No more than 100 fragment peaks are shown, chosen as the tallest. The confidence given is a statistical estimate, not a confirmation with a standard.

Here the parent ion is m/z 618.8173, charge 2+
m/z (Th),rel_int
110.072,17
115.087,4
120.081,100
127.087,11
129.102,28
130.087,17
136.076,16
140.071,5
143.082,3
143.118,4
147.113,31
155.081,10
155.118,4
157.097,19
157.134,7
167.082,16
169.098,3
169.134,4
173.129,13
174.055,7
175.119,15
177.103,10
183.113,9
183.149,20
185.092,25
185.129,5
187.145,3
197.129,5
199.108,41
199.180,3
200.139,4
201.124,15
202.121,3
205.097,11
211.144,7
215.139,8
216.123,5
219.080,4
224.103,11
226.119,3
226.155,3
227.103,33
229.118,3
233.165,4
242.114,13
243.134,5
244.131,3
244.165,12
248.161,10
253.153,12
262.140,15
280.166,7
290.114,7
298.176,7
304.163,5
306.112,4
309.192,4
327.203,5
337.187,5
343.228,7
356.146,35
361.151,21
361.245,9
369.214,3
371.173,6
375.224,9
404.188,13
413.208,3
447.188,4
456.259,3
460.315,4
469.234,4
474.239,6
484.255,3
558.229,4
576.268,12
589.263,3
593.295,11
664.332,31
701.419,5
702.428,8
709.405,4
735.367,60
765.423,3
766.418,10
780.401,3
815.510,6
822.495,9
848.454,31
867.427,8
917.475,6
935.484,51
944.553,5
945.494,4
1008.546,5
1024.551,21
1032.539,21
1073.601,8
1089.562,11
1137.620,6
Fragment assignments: y1+ at 147.113, y2+ at 262.140, y3+ at 375.224, y4+ at 593.295, y5+ at 664.332, y6+ at 735.367, y7+ at 848.454, y8+ at 935.484, y9+ at 1032.539, y10+ at 1089.562, b2+ at 205.097, y1-H2O+ at 129.102, y1-NH3+ at 130.087, y2-H2O+ at 244.131, y4-NH3+ at 576.268, y8-H2O+ at 917.475, b4-H2O+ at 371.173, b5-H2O+ at 484.255, a2+ at 177.103, int GPS-H2O at 224.103, int GPS at 242.114, int PSL-H2O at 280.166, int PSL at 298.176, int AAW(+31.99) at 361.151, int PSLA at 369.214, int W(+31.99)LD at 447.188, int LAAW(+31.99) at 474.239, immonium F at 120.081
Best candidate: FGPSLAAW(+31.99)LDK, probability 0.90
Theoretical neutral mass: 1235.6186 Da
Precursor error: +1.1 ppm
Measured neutral mass: 1235.620 Da
Residues whose order the peaks leave open: none

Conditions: Organisms in this study: Spodoptera frugiperda and Trichoplusia ni. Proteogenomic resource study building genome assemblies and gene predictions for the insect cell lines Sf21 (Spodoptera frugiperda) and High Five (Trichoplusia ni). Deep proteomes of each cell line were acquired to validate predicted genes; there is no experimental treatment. Recorded for this sample: strain: Sf21; material: cells; extract: tryptic peptides, high pH reversed-phase prefractionated; method: MaxQuant Andromeda peak list, HCD FTMS. The digesting enzyme was trypsin. The software merged each recognised isotope cluster into one peak at charge 1.